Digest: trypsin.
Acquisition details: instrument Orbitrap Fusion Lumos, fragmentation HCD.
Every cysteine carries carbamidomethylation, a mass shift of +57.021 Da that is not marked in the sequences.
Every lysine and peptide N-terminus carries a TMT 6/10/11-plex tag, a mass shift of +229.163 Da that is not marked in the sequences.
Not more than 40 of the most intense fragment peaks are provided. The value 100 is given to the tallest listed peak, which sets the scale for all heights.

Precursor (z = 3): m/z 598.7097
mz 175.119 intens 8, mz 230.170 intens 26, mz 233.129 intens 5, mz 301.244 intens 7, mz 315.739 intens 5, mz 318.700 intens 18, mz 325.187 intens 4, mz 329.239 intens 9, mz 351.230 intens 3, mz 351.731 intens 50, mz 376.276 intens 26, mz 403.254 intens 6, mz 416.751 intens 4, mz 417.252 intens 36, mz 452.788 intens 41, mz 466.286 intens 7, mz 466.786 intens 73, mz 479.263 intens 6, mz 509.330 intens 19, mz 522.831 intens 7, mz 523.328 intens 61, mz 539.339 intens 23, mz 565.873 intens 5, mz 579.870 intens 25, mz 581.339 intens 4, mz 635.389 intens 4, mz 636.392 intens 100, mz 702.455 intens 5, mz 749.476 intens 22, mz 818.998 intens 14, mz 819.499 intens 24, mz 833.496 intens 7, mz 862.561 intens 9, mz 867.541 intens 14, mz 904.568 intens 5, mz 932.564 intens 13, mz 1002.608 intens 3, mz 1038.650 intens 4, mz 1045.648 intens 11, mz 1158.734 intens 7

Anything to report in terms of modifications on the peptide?
No, none to report.

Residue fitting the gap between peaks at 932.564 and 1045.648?
For a gap of 113.084, the match is leucine or isoleucine (L/I), with residue mass 113.084.

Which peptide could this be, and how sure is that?
  KDMVILPYK (very strong, 99%)

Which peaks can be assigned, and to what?
376.276 -> y1, 539.339 -> y2, 636.392 -> y3, 318.700 -> y3(2+), 749.476 -> y4, 862.561 -> y5, 702.455 -> b2, 351.731 -> b2(2+), 833.496 -> b3, 417.252 -> b3(2+), 932.564 -> b4, 466.786 -> b4(2+), 1045.648 -> b5, 523.328 -> b5(2+), 1158.734 -> b6, 579.870 -> b6(2+), 904.568 -> a4, 230.170 -> tag ion

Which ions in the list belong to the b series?
b2, b3, b4, b5 and b6.